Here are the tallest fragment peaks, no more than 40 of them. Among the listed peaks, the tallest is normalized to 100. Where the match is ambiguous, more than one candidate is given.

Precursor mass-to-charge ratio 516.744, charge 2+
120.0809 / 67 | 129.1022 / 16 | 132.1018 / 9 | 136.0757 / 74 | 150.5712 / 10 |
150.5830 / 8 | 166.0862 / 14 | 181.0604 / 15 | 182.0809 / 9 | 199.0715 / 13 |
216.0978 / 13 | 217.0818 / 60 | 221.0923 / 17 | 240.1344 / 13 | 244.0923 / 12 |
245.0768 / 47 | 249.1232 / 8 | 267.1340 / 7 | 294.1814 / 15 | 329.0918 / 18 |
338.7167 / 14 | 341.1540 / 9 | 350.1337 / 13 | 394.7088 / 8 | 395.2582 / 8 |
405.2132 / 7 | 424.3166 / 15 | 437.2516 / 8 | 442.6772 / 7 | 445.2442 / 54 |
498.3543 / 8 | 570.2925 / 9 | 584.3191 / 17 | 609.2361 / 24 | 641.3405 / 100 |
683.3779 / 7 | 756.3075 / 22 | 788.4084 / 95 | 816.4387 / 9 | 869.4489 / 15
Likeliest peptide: DEFGFRVY
Conf.: high
Modifications: none
Calculated monoisotopic mass: 1031.4712 Da
Cleavages seen: 5 of 7
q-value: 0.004
Protein: Small G protein signaling modulator 3 (SGSM3, Q96HU1)
Organism: Homo sapiens
Order not fixed by the main ion series: D1-E2, R6-V7
Assigned peaks: 641.3405 is y5, 788.4084 is y6, 136.0757 is imm. Y, 120.0809 is imm. F, 217.0818 is a2, 245.0768 is b2, 584.3191 is y4, 182.0809 is y1, 394.7088 is y6^2+, 437.2516 is y3

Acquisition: The sample was prepared from Homo sapiens. Sample details: extract: HLA-I bound peptides (immunoprecipitation). No protease was added before measurement. Precursors were fragmented using HCD; instrument: Orbitrap Fusion Lumos.